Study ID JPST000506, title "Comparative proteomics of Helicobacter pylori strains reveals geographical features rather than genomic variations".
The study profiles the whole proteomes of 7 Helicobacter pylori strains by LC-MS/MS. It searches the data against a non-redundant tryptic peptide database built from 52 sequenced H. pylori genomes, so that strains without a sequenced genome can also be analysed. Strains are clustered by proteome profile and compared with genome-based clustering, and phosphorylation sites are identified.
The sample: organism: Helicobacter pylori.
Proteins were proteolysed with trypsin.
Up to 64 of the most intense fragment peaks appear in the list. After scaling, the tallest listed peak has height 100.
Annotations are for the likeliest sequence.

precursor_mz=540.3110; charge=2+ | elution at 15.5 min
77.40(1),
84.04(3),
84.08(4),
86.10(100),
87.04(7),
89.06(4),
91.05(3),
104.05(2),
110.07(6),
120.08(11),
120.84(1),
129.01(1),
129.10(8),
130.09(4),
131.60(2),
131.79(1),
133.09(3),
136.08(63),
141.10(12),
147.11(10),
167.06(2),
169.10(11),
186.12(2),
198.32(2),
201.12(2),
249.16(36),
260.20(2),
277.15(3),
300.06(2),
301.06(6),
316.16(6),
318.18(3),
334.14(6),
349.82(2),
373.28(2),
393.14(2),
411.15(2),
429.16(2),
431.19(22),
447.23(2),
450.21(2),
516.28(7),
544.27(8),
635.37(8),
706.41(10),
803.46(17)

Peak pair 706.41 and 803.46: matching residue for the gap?
That is a gap of 97.05, so it matches proline (P) (residue mass 97.05).

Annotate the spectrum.
86.10 (Imm-L/I), 136.08 (Imm-Y), 249.16 (a2), 431.19 (int PAFD), 803.46 (y7), 141.10 (int PA-CO), 120.08 (Imm-F), 169.10 (int PA), 147.11 (y1), 706.41 (y6), 544.27 (int PAFDI), 635.37 (y5), 129.10 (y1-H2O), 316.16 (int PAF), 334.14 (int AFD), 130.09 (y1-NH3), 84.08 (Imm-K-NH3), 277.15 (b2), 447.23 (int AFDI), 260.20 (y2), 373.28 (y3)

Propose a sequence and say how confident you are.
IYPAFDILK (0.99)

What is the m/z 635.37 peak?
m/z 635.37 is y5: the last 5 residues (FDILK), charge 1+.